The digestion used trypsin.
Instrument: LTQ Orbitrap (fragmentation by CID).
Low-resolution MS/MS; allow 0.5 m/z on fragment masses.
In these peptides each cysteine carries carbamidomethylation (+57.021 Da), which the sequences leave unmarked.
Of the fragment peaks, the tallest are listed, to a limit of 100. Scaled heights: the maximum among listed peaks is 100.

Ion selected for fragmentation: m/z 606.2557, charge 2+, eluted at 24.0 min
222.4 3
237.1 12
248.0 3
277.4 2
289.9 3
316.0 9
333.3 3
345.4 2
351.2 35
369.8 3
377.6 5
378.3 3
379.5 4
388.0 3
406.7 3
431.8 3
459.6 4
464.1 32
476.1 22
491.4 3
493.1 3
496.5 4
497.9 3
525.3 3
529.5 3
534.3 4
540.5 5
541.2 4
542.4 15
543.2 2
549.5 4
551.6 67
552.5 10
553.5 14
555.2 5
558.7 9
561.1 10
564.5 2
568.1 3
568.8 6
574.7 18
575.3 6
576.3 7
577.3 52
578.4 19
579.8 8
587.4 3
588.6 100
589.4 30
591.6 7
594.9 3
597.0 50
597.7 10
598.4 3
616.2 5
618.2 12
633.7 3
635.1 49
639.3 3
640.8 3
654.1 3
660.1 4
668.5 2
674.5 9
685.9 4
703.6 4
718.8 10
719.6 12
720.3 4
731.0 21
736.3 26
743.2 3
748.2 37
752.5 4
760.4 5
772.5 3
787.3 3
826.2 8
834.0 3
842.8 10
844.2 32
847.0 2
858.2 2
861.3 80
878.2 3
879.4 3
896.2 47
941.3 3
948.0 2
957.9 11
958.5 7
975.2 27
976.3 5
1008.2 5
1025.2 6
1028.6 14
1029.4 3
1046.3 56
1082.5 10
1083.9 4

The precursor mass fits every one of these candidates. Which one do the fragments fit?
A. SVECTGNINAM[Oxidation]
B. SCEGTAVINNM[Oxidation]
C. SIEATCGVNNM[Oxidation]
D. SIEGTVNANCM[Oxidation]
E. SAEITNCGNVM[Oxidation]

A. Counting the matched b and y ions gives 14 for A, 2 for B, 3 for C, 3 for D and 3 for E.

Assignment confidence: confident, 99%
Explained peaks: 237.1 y2, 351.2 y3, 464.1 y4, 635.1 y6, 736.3 y7, 896.2 y8, 1025.2 y9, 316.0 b3, 476.1 b4, 577.3 b5, 748.2 b7, 861.3 b8, 975.2 b9, 1046.3 b10, 561.1 y5-NH3, 618.2 y6-NH3, 878.2 y8-H2O, 616.2 b6-H2O, 1029.4 b10-NH3, 597.0 precursor-H2O²⁺, 578.4 b5 M+1, 976.3 b9 M+1